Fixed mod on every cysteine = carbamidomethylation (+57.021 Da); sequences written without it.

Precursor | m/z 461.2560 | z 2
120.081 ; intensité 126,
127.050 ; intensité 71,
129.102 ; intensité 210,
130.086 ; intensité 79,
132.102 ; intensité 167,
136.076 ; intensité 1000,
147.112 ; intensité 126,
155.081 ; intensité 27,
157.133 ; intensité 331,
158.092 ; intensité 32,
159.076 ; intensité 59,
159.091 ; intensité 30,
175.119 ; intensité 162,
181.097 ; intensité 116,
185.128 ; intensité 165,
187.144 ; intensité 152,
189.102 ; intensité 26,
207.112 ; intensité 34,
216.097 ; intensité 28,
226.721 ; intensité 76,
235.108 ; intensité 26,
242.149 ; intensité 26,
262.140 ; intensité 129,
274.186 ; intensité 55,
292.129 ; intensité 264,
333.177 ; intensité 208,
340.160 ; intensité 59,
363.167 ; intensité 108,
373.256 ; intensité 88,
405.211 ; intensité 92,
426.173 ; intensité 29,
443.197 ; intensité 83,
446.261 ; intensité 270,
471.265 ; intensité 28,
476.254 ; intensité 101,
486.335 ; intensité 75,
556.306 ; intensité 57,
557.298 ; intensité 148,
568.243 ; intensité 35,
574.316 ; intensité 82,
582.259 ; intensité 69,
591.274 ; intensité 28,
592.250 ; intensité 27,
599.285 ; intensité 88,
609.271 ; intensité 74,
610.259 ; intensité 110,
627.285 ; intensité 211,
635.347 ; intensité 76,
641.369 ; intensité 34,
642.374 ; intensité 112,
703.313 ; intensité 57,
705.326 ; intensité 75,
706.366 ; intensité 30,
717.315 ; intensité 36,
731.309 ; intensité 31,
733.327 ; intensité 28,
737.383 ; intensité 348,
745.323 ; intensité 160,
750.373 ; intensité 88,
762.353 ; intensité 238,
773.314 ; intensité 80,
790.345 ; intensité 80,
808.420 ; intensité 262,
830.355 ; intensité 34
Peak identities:
m/z 129.102: y1-H2O
m/z 130.086: y1-NH3
m/z 136.076: immonium Y
m/z 147.112: y1
m/z 157.133: a2
m/z 185.128: b2
m/z 207.112: int(AY-CO)
m/z 235.108: int(AY)
m/z 242.149: int(QL)
m/z 262.140: y2
m/z 292.129: int(YQ)
m/z 333.177: y3
m/z 363.167: int(AYQ)
m/z 405.211: int(YQL)
m/z 446.261: y4
m/z 476.254: b4
m/z 556.306: y5-H2O
m/z 557.298: y5-NH3
m/z 574.316: y5
m/z 737.383: y6
m/z 808.420: y7
Candidates:
1. LAYQLADK | 0.99
Mods: none
Chemical formula: C42H68N10O13
Intensity explained: 55%
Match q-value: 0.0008
Protein match: Bifunctional protein PutA (putA, P09546)
Taxon: Escherichia coli

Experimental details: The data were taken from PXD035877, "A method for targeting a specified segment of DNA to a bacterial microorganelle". Sample from Escherichia coli. Recorded for this sample: strain: JW0336 (Keio collection, lacI deletion); material: affinity-purified Pdu microcompartments; treatment: L-arabinose induction; dose: 0.4% L-arabinose; time: 1 h induction; medium: M9 minimal medium with 0.2% glucose; extract: SDS-PAGE gel band tryptic digest; method: nanoLC C18, solariX XR FT-ICR, HCD MS/MS. The proteins underwent trypsin digestion. MS/MS fragmentation: HCD.